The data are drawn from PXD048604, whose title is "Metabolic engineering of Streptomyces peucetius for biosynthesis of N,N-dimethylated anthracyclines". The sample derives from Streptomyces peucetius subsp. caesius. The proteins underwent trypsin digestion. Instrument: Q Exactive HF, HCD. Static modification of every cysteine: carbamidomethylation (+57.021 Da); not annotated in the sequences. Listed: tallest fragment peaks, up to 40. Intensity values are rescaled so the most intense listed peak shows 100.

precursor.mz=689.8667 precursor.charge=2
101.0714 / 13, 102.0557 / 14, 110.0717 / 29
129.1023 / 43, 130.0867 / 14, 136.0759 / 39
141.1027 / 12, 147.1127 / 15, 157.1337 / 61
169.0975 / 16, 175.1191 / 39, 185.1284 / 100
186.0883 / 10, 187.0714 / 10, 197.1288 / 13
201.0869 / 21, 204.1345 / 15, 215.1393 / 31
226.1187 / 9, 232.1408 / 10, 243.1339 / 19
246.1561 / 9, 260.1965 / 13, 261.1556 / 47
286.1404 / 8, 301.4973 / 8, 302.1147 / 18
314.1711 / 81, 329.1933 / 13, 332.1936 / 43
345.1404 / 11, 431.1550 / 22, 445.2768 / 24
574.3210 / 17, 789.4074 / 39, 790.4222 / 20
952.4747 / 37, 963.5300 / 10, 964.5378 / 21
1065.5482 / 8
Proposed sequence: not identified
Precursor neutral mass: 1377.719 Da